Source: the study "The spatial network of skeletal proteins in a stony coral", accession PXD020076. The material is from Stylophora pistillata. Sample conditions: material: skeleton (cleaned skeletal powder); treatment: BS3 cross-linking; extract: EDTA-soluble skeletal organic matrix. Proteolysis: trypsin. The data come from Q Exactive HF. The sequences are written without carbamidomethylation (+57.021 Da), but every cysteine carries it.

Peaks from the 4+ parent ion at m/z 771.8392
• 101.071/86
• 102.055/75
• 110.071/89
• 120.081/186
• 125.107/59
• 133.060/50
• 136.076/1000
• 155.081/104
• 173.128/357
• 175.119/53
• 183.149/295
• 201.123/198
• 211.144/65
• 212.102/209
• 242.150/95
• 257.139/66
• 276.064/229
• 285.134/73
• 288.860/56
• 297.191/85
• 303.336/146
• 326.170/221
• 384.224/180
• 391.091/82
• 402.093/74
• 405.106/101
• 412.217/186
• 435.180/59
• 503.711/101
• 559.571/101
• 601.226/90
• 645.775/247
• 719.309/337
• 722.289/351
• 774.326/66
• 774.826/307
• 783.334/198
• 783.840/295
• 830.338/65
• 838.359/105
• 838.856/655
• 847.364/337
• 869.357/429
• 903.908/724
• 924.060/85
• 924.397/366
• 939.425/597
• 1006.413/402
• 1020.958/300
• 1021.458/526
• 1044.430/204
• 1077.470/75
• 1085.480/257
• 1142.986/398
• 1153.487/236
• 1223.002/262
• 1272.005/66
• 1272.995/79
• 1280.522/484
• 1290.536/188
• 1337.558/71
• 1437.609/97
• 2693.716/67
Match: LSGGPLDCDEYALQQFHFHFGCENSR, 99%
Modifications: only the fixed ones
Elemental formula: C134H190N38O43S2
Monoisotopic mass: 3083.3290 Da
Error: -0.4 ppm
Bonds covered: 19 of 25
Species: Stylophora pistillata
Interpreted peaks:
m/z 136.076: immonium Y
m/z 903.908: y14++
m/z 838.856: y13-NH3++
m/z 939.425: y15++
m/z 1021.458: y16++ isotope
m/z 1280.522: y20++
m/z 869.357: y7
m/z 1006.413: y8
m/z 1142.986: y18++
m/z 173.128: a2
m/z 722.289: y6
m/z 847.364: y13++
m/z 719.309: y11++
m/z 774.826: y12-NH3++
m/z 1020.958: y16++
m/z 183.149: int. PL-CO
m/z 783.840: y12++ isotope
m/z 1223.002: y19++
m/z 1085.480: y17++
m/z 645.775: y10++
m/z 1153.487: y9
m/z 276.064: int. DC
m/z 326.170: int. PLD
m/z 212.102: int. GGP
m/z 1044.430: b10
m/z 783.334: y12++
m/z 201.123: b2
m/z 1290.536: y10
m/z 120.081: immonium F
m/z 412.217: b5
m/z 384.224: a5
m/z 838.359: y13-H2O++
m/z 155.081: int. GP
m/z 503.711: y8++
m/z 405.106: int. CDE
m/z 1437.609: y11
m/z 242.150: int. LQ
m/z 601.226: int. PLDCD
m/z 110.071: immonium H
m/z 101.071: immonium Q
m/z 924.060: y22+++
m/z 391.091: int. DCD
m/z 102.055: immonium E
m/z 285.134: int. FH
m/z 774.326: y12-H2O++
m/z 1272.005: y20-NH3++
m/z 257.139: int. FH-CO
m/z 211.144: int. PL
m/z 435.180: y7++
m/z 175.119: y1